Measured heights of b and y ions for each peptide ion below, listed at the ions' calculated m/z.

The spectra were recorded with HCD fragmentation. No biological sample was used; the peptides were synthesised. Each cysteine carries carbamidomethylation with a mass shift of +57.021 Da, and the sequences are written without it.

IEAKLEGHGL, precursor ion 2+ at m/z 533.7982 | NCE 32
132.102 21 y1
189.123 13 y2
243.134 85 b2
314.171 11 b3
326.182 22 y3
377.216 10 y7^2
383.204 26 y4
412.735 42 y8^2
439.740 23 b8^2
442.266 8 b4
468.251 55 b9^2
477.256 40 y9^2
512.246 34 y5
555.350 7 b5
625.330 68 y6
741.414 8 b7
753.425 31 y7
824.462 100 y8
878.473 6 b8
935.495 10 b9
953.505 34 y9

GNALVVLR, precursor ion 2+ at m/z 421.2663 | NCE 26
172.072 37 b2
175.119 8 y1
243.109 35 b3
243.674 1 y4^2
288.203 8 y2
300.216 1 y5^2
356.193 4 b4
387.271 41 y3
455.261 2 b5
486.340 100 y4
599.424 49 y5
670.461 36 y6

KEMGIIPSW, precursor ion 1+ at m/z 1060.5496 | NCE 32
258.145 11 b2
292.129 7 y2
389.182 41 y3
389.185 41 b3
446.207 5 b4
502.266 19 y4
559.291 58 b5
672.372 100 y6
672.375 100 b6
769.428 6 b7
856.460 7 b8

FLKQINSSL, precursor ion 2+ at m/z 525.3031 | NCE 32
132.102 81 y1
219.134 100 y2
261.160 63 b2
306.166 14 y3
372.724 17 b6^2
389.255 12 b3
416.240 17 b7^2
420.209 7 y4
459.756 1 b8^2
517.313 59 b4
533.293 5 y5
630.397 42 b5
661.352 4 y6
744.440 20 b6
789.446 75 y7
831.472 14 b7
902.531 15 y8
918.504 6 b8

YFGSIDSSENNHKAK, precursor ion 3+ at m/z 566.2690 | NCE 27
147.113 5 y1
218.150 2 y2
311.139 12 b2
368.160 2 b3
507.752 4 y9^2
565.265 9 y10^2
621.807 8 y11^2
665.323 6 y12^2
693.834 100 y13^2
767.368 24 y14^2
927.464 1 y8
1129.523 2 y10

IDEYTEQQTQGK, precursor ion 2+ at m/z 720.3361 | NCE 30
204.134 49 y2
229.118 88 b2
332.193 18 y3
358.161 67 b3
433.241 29 y4
561.299 20 y5
689.358 27 y6
818.400 45 y7
919.448 100 y8
1082.511 50 y9
1211.554 26 y10
1326.581 38 y11

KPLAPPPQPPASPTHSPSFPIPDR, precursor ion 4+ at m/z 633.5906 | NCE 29
175.119 5 y1
226.155 1 b2
254.168 10 b5^2
299.171 2 y5^2
302.694 20 b6^2
339.239 1 b3
351.221 10 b7^2
372.706 1 y6^2
387.199 7 y3
410.276 21 b4
415.250 12 b8^2
463.777 2 b9^2
464.748 4 y8^2
500.283 1 y4
507.329 26 b5
508.264 1 y9^2
535.939 3 y15^3
568.290 34 y16^3
576.793 1 y10^2
597.336 12 y5
604.382 10 b6
627.317 1 y11^2
675.844 4 y12^2
708.029 1 y20^3
719.360 3 y13^2
744.404 2 y6
754.878 3 y14^2
802.433 1 b16^2
803.405 29 y15^2
829.493 36 b8
851.931 100 y16^2
894.476 1 b18^2
928.489 10 y8
964.487 1 y18^2
968.010 1 b19^2
1015.521 4 y9
1016.536 2 b20^2
1152.580 1 y10
1153.600 1 y22^2
1253.627 1 y11
1350.680 2 y12
1437.712 1 y13

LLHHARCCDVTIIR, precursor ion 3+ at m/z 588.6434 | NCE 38
175.119 40 y1
227.175 3 b2
251.150 11 b4^2
288.203 5 y2
301.205 1 y5^2
364.234 17 b3
401.287 4 y3
501.293 1 b4
502.335 14 y4
582.263 5 b9^2
596.800 5 y9^2
601.403 28 y5
631.798 1 b10^2
632.318 52 y10^2
700.848 100 y11^2
716.430 6 y6
769.377 31 y12^2
825.919 5 y13^2
876.461 5 y7
1036.491 7 y8

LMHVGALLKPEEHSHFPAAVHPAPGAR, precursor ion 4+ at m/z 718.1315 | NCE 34
175.119 10 y1
200.619 1 y4^2
245.132 2 b2
284.664 6 y6^2
303.178 1 y3
353.193 10 y7^2
382.191 49 b3
400.230 19 y4
438.246 2 y9^2
471.267 7 y5
481.259 9 b4
522.291 10 y11^2
538.281 4 b5
560.950 1 y16^3
568.320 100 y6
595.825 3 y12^2
609.318 8 b6
636.315 8 y18^3
659.863 2 b12^2
664.355 3 y13^2
679.013 3 y19^3
705.379 14 y7
707.871 2 y14^2
716.708 2 y20^3
722.402 7 b7
776.400 2 y15^2
797.089 5 y23^3
800.420 2 b22^3
804.448 3 y8
830.112 2 y24^3
835.486 4 b8
840.438 3 b15^2
840.921 3 y16^2
875.485 4 y9
875.798 2 y25^3
905.443 4 y17^2
913.972 4 b16^2
946.522 3 y10
953.969 13 y18^2
1018.016 4 y19^2
1033.536 2 b19^2
1043.574 26 y11
1074.558 2 y20^2
1083.070 3 b20^2
1190.643 5 y12

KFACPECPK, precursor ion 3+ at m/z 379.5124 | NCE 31
147.113 32 y1
244.166 100 y2
276.171 27 b2
315.649 31 y5^2
347.208 42 b3
404.196 63 y3
507.238 28 b4
533.239 28 y4
630.292 70 y5

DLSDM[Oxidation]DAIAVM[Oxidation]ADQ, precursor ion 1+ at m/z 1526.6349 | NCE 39
147.076 41 y1
229.118 100 b2
262.103 72 y2
316.150 47 b3
333.140 24 y3
431.177 51 b4
480.176 29 y4
578.213 64 b5
693.240 57 b6
764.277 85 b7

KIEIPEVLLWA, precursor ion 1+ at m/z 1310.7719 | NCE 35
242.186 12 b2
276.134 15 y2
371.229 35 b3
389.218 4 y3
484.313 100 b4
502.302 3 y4
581.366 6 b5
601.371 2 y5
710.408 42 b6
809.477 88 b7
827.466 31 y7
922.561 99 b8
940.550 3 y8
1035.645 67 b9
1221.724 21 b10

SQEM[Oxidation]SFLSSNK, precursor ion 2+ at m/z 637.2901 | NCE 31
147.113 36 y1
216.098 100 b2
261.156 18 y2
345.140 23 b3
348.188 32 y3
348.190 32 y6^2
435.220 82 y4
548.304 31 y5
695.372 28 y6
782.404 67 y7
929.440 47 y8
1058.482 89 y9